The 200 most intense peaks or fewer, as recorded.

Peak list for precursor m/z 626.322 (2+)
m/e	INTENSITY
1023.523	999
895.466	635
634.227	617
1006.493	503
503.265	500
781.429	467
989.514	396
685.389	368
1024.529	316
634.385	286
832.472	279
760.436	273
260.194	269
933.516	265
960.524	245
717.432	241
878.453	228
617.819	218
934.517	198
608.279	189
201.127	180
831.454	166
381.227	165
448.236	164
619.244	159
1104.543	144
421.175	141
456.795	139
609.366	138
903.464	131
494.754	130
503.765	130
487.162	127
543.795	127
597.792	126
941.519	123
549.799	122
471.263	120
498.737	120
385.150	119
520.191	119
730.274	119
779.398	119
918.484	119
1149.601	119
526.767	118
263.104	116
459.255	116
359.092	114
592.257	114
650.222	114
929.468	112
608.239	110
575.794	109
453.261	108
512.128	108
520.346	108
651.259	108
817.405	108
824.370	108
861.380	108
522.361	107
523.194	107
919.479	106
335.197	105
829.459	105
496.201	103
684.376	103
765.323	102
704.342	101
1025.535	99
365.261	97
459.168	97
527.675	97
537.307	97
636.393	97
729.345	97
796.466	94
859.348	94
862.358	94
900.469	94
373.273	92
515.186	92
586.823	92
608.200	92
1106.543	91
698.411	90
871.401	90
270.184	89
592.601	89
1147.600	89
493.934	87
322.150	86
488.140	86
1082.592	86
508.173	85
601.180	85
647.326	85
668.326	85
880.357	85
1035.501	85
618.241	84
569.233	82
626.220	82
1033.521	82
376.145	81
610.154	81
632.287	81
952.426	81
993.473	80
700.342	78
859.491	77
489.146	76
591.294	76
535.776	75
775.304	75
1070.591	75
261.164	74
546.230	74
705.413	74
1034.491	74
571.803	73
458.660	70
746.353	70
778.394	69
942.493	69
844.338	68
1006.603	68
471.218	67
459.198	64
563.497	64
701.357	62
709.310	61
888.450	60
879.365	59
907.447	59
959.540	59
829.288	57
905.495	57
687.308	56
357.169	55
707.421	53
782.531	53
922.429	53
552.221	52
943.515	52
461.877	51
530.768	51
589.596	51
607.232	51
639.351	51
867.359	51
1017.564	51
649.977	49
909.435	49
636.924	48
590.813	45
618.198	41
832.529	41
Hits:
- DIQNM[Oxidation]NFLLK | firm
PTMs: oxidation on M5 | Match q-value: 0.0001 | Species: Bos taurus | Precursor neutral mass: 1250.629 Da | Order not fixed by the main ion series: D1-I2, L9-K10
Ions assigned: 260.194 -> y2+; 448.236 -> y7++; 471.218 -> b4+; 520.346 -> y4+; 523.194 -> internal-NM[Oxidation]NF; 634.385 -> y5+; 781.429 -> y6+; 879.365 -> b7+; 895.466 -> y7+; 1006.493 -> y8-NH3+; 1023.523 -> y8+; 1024.529 -> y8+ 13C; 1025.535 -> y8+ 13C2

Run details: Sample: Bos taurus. Sample conditions: strain: Holstein (donor dams); material: pooled embryos; setting: developed in vivo; time: 8-12 cell stage. The peptides result from digestion with trypsin. The peptides were measured on timsTOF Pro.